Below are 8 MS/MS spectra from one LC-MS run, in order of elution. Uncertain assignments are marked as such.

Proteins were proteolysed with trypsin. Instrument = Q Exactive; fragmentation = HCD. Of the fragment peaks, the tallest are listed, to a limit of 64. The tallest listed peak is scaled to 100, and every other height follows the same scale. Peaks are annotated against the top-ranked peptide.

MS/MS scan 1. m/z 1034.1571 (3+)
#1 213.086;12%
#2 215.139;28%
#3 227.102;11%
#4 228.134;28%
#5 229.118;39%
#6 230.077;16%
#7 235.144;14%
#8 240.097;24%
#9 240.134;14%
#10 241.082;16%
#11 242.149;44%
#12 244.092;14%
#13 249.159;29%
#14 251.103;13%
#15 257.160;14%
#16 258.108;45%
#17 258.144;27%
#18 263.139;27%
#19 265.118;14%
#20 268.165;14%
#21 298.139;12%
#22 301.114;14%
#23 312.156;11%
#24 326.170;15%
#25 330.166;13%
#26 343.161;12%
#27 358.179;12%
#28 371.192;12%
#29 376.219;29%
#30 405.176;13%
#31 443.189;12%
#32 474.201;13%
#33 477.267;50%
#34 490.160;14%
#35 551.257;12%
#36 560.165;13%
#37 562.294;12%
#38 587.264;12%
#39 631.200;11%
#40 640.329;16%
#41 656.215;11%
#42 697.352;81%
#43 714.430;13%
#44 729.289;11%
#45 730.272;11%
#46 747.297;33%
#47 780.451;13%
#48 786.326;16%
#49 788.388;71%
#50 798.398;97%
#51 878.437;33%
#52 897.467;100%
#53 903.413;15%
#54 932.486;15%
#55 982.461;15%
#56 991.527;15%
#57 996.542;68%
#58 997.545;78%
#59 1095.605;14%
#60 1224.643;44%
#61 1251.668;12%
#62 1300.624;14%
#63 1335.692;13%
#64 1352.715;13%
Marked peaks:
y3 376.219
y4 477.267
y5 640.329
y6 697.352
y7 798.398
y8 897.467
y9 996.542
y10 1095.605
y11 1224.643
y12 1352.715
b7 747.297
y2-18 257.160
y2-17 258.144
y5-17^2 312.156
b6-17 631.200
b7-18 729.289
b7-17 730.272
int(TL) 215.139
int(EV) 229.118
int(DN) 230.077
int(QE-18) 240.097
int(LQ) 242.149
int(QE) 258.108
int(YT) 265.118
int(DAN) 301.114
int(EVT) 330.166
int(NDL) 343.161
int(LQE) 371.192
int(NMEV) 474.201
int(DNME) 490.160
y9 M+1 997.545
Potential peptides:
- ASDNMEVTLQEDANDLQEVVVTGYTTQK picked at isotope +2 | 0.80
- ASDNMEVTLQEDAN(deam)DLQEVVVTGYTTQK picked at isotope +1 | 0.05
- other | 0.15
Measured neutral mass: 3099.449 Da (M+2 peak)

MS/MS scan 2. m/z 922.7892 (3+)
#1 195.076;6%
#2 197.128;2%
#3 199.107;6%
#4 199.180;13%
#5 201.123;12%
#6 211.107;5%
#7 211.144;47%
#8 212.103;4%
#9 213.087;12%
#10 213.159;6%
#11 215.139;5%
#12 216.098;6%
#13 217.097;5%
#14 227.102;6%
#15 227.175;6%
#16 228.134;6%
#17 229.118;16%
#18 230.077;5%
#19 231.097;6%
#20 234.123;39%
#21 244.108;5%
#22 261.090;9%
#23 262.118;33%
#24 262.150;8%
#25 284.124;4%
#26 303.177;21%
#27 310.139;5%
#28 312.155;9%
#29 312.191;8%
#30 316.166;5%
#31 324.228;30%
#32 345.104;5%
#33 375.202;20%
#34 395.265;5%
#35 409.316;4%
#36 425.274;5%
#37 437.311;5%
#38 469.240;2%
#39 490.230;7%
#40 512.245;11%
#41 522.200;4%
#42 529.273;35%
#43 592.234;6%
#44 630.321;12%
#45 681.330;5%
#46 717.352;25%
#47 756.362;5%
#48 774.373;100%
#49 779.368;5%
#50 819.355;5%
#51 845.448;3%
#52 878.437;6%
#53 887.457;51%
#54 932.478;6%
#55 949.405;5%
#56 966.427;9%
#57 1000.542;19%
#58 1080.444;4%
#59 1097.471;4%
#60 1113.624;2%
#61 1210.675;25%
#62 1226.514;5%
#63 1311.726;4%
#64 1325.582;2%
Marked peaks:
y3 303.177
y5 529.273
y6 630.321
y7 717.352
y8 774.373
y9 887.457
y10 1000.542
y11 1113.624
y12 1210.675
y13 1311.726
b2 262.118
b3 375.202
b4 490.230
b7 819.355
b8 966.427
b9 1097.471
b10 1226.514
b11 1325.582
y5-17 512.245
y8-18 756.362
b2-18 244.108
b8-17 949.405
b9-17 1080.444
a2 234.123
int(TP) 199.107
int(IL-28) 199.180
int(LD-28) 201.123
int(PI) 211.144
int(ET-18) 213.087
int(SQ) 216.098
int(PE) 227.102
int(IL) 227.175
int(LD) 229.118
int(ET) 231.097
int(ME) 261.090
int(PEG) 284.124
int(TPI) 312.191
int(PIL) 324.228
int(TPIL) 425.274
int(PILI) 437.311
int(NFME) 522.200
Potential peptides:
- NFLDSQNFMEVETPILIGSTPEGAR picked at isotope +1 | 0.99
Calculated mass: 2764.3378 Da
Measured neutral mass: 2765.346 Da (M+1 peak)

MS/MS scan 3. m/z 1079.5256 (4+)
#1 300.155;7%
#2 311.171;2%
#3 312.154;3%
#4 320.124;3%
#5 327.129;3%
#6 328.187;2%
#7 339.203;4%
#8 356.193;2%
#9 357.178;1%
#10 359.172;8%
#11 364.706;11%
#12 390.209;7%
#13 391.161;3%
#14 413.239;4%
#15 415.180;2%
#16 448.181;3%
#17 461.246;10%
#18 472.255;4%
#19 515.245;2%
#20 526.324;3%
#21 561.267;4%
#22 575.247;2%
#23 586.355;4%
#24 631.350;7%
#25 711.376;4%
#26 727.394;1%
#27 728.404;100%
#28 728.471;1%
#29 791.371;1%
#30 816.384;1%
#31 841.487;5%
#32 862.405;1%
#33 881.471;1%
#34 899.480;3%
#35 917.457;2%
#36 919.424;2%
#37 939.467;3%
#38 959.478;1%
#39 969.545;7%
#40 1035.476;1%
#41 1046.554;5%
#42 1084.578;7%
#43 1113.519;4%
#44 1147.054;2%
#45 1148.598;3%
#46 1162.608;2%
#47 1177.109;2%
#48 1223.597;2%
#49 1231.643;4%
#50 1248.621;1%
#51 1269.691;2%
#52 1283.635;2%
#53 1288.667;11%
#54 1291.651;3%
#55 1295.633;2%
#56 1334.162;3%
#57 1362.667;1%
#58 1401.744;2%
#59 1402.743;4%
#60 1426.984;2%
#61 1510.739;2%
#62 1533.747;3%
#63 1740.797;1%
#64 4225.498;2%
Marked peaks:
y3 390.209
y4 461.246
y6 631.350
y7 728.404
y7^2 364.706
y8 841.487
y9 969.545
y10 1084.578
y11 1231.643
y12 1288.667
y13 1401.744
b7 727.394
b9 899.480
b10 1046.554
b14 1510.739
b16 1740.797
y7-17 711.376
y7-17^2 356.193
b9-18 881.471
int(LGE) 300.155
int(GFD) 320.124
int(DPN) 327.129
int(QIP) 339.203
int(DQI) 357.178
int(PNF) 359.172
int(FDQ) 391.161
int(DLGE) 415.180
int(GFDQ) 448.181
int(PNFI) 472.255
y13 M+1 1402.743
Potential peptides:
- VLKEEGATAFTTN(deam)FDDLGEADITDPNFIGFDQIPGLASQR picked at isotope +1 | 0.90
Calculated mass: 4313.0652 Da
Measured neutral mass: 4314.073 Da (M+1 peak)

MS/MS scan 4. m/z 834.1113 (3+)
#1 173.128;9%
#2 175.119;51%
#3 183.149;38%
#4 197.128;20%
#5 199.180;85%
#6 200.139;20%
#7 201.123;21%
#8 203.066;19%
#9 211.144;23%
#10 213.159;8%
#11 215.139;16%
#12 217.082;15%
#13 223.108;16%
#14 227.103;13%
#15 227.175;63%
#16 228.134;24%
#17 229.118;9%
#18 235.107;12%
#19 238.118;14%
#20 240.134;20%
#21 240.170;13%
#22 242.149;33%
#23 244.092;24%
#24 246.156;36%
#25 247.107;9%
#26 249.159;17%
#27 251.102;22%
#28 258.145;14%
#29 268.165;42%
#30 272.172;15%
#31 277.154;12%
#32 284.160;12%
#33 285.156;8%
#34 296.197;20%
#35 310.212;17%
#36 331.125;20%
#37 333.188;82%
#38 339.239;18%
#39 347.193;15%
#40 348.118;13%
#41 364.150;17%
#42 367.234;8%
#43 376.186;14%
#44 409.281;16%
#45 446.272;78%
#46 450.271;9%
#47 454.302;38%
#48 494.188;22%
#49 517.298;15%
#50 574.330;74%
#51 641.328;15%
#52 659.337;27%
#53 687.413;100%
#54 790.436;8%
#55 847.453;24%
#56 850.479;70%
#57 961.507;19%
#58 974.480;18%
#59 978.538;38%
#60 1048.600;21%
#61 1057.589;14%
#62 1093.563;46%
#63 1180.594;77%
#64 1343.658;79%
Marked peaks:
y1 175.119
y2 246.156
y3 333.188
y4 446.272
y5 574.330
y6 687.413
y7 850.479
y8 978.538
y9 1093.563
y10 1180.594
y11 1343.658
b2 227.175
b7 790.436
b8 847.453
b10 1057.589
y8-17 961.507
b6-18 659.337
a2 199.180
int(SI-28) 173.128
int(PL-28) 183.149
int(SI) 201.123
int(SD) 203.066
int(PL) 211.144
int(LV) 213.159
int(DT) 217.082
int(YS-28) 223.108
int(SIG-18) 240.134
int(LQ) 242.149
int(DQ) 244.092
int(YL-28) 249.159
int(YS) 251.102
int(SIG) 258.145
int(IGP) 268.165
int(YL) 277.154
int(PLV) 310.212
int(SDQ) 331.125
int(FDT) 364.150
int(GPLV) 367.234
int(LFD) 376.186
int(YSDQ) 494.188
Potential peptides:
- ILFDTSIGPLVYSDQYLQLSAR picked at isotope +1 | 0.99
Calculated mass: 2498.3057 Da
Measured neutral mass: 2499.312 Da (M+1 peak)

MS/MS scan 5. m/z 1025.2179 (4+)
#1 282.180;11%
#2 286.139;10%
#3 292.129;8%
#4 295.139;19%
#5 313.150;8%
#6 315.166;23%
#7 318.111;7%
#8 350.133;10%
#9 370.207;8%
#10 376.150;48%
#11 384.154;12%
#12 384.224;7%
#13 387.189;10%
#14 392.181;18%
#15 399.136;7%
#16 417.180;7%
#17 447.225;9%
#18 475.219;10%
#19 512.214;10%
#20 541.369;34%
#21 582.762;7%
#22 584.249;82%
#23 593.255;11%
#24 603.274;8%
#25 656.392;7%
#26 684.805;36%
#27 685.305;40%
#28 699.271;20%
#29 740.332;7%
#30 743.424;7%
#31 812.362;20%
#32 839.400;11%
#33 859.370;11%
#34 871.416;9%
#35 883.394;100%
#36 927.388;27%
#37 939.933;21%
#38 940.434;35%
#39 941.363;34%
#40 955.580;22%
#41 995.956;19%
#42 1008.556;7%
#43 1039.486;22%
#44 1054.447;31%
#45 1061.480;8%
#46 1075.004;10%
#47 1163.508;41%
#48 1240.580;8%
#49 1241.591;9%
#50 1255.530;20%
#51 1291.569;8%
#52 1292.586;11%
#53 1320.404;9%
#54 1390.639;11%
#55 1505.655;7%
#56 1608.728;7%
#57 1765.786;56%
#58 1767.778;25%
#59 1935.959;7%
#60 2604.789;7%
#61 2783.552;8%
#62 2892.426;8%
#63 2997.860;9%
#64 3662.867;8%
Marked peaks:
y4 584.249
y5 699.271
y6 812.362
y7 927.388
y9 1163.508
y10 1291.569
y11 1390.639
y12 1505.655
y14 1765.786
y14^2 883.394
y15^2 939.933
y17^2 1039.486
y18^2 1075.004
y33^3 1292.586
b3 384.154
b4 512.214
b8 941.363
b9 1054.447
b11 1255.530
int(YQ) 292.129
int(ISN) 315.166
int(DAM) 318.111
int(YDA) 350.133
int(VAAQ) 370.207
int(PYD) 376.150
int(AAQI) 384.224
int(LYD) 392.181
int(DAMV) 417.180
int(PYDV) 475.219
int(PYDVQ) 603.274
int(PYDVQH) 740.332
y15^2 M+1 940.434
Potential peptides:
- YGYQNDAEISNLYDAMVAAQIPYDVQHVDIDYMDR picked at isotope +2 | 0.99
Calculated mass: 4094.8302 Da
Measured neutral mass: 4096.842 Da (M+2 peak)

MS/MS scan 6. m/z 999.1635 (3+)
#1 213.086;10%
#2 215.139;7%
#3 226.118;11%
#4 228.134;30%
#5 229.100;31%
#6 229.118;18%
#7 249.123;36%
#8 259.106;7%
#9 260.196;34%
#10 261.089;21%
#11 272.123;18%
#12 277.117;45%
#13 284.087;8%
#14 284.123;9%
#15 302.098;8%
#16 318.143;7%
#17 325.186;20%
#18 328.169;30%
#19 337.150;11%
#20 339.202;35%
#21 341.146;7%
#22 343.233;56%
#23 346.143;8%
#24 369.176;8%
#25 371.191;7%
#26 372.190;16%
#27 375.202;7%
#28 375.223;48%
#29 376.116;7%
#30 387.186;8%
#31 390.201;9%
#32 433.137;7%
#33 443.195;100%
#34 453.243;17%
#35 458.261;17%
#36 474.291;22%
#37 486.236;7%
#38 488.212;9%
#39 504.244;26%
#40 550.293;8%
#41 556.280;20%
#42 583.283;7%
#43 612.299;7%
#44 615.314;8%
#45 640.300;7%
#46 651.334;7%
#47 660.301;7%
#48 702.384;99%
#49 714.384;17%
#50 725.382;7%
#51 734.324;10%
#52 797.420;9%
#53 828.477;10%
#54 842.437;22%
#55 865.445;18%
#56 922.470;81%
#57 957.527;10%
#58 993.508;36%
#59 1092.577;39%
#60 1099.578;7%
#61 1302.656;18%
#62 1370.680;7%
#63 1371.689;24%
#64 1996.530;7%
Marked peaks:
y2 260.196
y3 375.223
y4 474.291
y6 702.384
y7 865.445
y8 922.470
y9 993.508
y10 1092.577
b2 277.117
b3 390.201
b4 504.244
b6 714.384
b7 842.437
b10 1099.578
b13 1370.680
b2-18 259.106
b3-18 372.190
b4-18 486.236
b5-18 583.283
a2 249.123
int(IN) 228.134
int(PM) 229.100
int(VE) 229.118
int(MQ(deam)) 261.089
int(EAA) 272.123
int(Q(deam)DG) 302.098
int(GYP) 318.143
int(INP) 325.186
int(PMV) 328.169
int(PIQ) 339.202
int(MVD) 346.143
int(VEAA) 371.191
int(FIN) 375.202
int(MQ(deam)D) 376.116
int(TGVE) 387.186
int(MQ(deam)DG) 433.137
int(PMVD) 443.195
int(NPIQ) 453.243
int(PMVDI) 556.280
b13 M+1 1371.689
Potential peptides:
- EFINPIQTGVEAAMQ(deam)DGVVAGYPMVDIK picked at isotope +2 | 0.50
- EFINPIQTGVEAAMQDGVVAGYPMVDIK picked at isotope +3 | 0.40
Measured neutral mass: 2994.469 Da (M+2 peak)

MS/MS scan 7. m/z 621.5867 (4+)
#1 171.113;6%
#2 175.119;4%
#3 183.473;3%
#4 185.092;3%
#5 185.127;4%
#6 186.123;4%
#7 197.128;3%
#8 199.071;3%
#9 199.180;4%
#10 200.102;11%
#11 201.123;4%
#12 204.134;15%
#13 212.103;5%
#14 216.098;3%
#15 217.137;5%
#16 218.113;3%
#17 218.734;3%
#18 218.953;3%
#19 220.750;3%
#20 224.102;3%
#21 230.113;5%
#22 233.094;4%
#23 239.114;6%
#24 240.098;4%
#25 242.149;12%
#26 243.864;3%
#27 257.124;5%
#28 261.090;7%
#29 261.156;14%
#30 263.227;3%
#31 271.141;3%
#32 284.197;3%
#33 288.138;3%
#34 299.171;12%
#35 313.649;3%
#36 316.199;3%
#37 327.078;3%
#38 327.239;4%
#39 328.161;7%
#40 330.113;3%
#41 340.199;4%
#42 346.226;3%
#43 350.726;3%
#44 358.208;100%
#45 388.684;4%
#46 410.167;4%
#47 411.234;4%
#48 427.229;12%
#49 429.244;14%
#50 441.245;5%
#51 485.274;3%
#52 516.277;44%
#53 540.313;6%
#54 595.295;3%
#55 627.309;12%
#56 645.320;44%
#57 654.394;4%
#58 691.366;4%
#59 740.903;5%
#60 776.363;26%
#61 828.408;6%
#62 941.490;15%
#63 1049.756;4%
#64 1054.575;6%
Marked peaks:
y2 204.134
y3 261.156
y4 358.208
y5 429.244
y6 516.277
y7 645.320
y8 776.363
y8^2 388.684
b2 171.113
b3 299.171
b4 427.229
b5 540.313
b14^2 740.903
y2-18 186.123
y4-18 340.199
y7-18 627.309
int(AL) 185.127
int(AQ) 200.102
int(PGG) 212.103
int(ME-28) 233.094
int(QI) 242.149
int(QQ) 257.124
int(ME) 261.090
int(LGL) 284.197
int(AQQ) 328.161
int(AQQI) 441.245
Potential peptides:
- VAQQILDDLDKALGLLMESAPGGK picked at isotope +1 | 0.99
Calculated mass: 2481.3149 Da
Measured neutral mass: 2482.318 Da (M+1 peak)

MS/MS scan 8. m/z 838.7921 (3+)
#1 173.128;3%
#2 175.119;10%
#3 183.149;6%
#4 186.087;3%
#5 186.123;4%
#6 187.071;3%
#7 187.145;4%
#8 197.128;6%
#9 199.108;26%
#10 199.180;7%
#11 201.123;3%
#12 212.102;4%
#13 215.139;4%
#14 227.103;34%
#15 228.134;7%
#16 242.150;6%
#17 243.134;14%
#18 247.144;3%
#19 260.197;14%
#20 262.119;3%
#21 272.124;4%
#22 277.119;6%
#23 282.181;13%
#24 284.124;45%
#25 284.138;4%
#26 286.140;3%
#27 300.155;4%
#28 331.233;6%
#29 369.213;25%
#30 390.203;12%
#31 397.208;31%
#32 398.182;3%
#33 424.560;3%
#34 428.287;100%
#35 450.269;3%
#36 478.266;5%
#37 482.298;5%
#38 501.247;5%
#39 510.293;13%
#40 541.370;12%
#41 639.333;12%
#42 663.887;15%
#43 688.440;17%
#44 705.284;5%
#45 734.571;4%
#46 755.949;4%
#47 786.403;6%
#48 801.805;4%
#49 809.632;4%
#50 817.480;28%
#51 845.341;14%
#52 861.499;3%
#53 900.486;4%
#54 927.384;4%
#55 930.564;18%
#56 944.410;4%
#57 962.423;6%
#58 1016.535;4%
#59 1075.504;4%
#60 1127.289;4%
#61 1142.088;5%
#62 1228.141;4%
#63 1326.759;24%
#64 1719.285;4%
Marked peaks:
y2 260.197
y3 331.233
y4 428.287
y5 541.370
y6 688.440
y7 817.480
y8 930.564
y12 1326.759
y12^2 663.887
b3 272.124
b7 705.284
b10 962.423
b11 1075.504
b9-18 845.341
b10-18 944.410
int(TV-28) 173.128
int(EG) 187.071
int(PE-28) 199.108
int(TV) 201.123
int(IE-28) 215.139
int(PE) 227.103
int(IE) 243.134
int(NF) 262.119
int(EF) 277.119
int(IPA) 282.181
int(PEG) 284.124
int(EGL) 300.155
int(IEF) 390.203
int(IPEG) 397.208
int(PEGLI) 510.293
int(PEGLIE) 639.333
Potential peptides:
- AAEGN(deam)NFGTVLIPEGLIEFIPAIK | 0.50
- AAEGNN(deam)FGTVLIPEGLIEFIPAIK | 0.45
Measured neutral mass: 2513.354 Da